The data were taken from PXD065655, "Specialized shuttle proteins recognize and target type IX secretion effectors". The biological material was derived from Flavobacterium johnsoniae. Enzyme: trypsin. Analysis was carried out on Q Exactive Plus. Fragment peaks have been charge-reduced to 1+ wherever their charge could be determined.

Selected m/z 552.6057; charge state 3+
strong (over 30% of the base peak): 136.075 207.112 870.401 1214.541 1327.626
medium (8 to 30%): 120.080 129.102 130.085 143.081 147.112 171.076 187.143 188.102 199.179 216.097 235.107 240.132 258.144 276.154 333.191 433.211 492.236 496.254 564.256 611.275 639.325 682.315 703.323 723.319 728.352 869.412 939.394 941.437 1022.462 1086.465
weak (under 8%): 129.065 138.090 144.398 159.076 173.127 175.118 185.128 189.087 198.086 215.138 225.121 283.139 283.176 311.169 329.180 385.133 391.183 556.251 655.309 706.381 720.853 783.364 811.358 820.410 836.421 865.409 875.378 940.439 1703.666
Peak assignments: y1 at 147.11, y2 at 276.15, y3 at 391.18, y4 at 492.24, y6 at 728.35, y7 at 865.41, y7++ at 433.21, y9++ at 564.26, y10 at 1214.54, y11 at 1327.63, y12++ at 720.85, b2 at 216.10, b3 at 329.18, y1-H2O at 129.10, y1-NH3 at 130.09, y2-H2O at 258.14, y11-H2O++ at 655.31, b2-H2O at 198.09, b3-H2O at 311.17, b12-NH3++ at 682.32, a2 at 188.10, immonium F at 120.08
Hits:
1. NTLLSFDHHVTDEK: high
Precursor mass error: +0.1 ppm; Matched intensity: 38%; Bonds covered: 10 of 13; Protein's organism: Flavobacterium johnsoniae